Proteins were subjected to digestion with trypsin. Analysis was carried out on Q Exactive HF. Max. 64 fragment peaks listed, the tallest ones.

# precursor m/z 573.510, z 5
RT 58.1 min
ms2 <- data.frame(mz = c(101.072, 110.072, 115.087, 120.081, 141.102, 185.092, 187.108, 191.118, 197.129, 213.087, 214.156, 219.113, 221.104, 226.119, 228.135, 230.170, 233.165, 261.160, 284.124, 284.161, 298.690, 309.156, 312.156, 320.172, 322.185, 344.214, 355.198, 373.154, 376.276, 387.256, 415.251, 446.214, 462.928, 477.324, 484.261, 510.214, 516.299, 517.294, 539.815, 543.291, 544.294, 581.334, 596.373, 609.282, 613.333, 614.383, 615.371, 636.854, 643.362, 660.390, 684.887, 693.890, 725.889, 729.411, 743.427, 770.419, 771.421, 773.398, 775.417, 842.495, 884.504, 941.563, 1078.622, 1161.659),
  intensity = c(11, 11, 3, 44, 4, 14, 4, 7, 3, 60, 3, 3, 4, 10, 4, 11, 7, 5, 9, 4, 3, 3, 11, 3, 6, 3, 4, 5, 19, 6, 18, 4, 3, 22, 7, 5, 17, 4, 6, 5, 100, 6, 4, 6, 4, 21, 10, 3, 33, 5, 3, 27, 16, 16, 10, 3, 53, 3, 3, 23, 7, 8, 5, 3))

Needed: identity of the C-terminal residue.
K = lysine.

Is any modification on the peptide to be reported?
Yes, the peptide is modified: a TMT 6/10/11-plex tag on the N-terminus, oxidation on M15 and a TMT 6/10/11-plex tag on K22.

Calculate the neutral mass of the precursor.
A neutral mass of 2862.514 Da follows from (m/z − 1.00728) × 5.

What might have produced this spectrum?
[+229.1629]-GGAEVQIFAPDVPQM[+15.9949]HVIDHTK[+229.1629]
Chance of being right: 99%
Runners-up: none close

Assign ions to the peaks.
101.072 = Imm-Q, 110.072 = Imm-H, 120.081 = Imm-F, 185.092 = int(PD-CO), 191.118 = int(FA-CO), 197.129 = int(VP), 213.087 = int(PD), 219.113 = int(FA), 226.119 = int(PQ), 228.135 = int(VQ), 230.170 = cleaved tag, 233.165 = int(IF-CO), 261.160 = int(IF), 284.124 = int(APD), 298.690 = y3-H2O(2+), 312.156 = int(PDV), 344.214 = b2, 373.154 = int(PQM[+15.9949]), 376.276 = y1, 387.256 = a3, 415.251 = b3, 477.324 = y2, 484.261 = y10(3+), 510.214 = int(PQM[+15.9949]H), 516.299 = a4, 539.815 = y7(2+), 544.294 = b4, 581.334 = y8-CH4SO(2+), 596.373 = y3-H2O, 609.282 = int(PQM[+15.9949]HV), 613.333 = y8(2+), 614.383 = y3, 615.371 = a5, 643.362 = b5, 693.890 = y10-CH4SO(2+), 725.889 = y10(2+), 729.411 = y4, 743.427 = a6, 771.421 = b6, 775.417 = y11(2+), 842.495 = y5, 884.504 = b7, 941.563 = y6, 1078.622 = y7, 1161.659 = y8-CH4SO

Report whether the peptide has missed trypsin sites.
Zero.

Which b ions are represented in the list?
b2, b3, b4, b5, b6 and b7.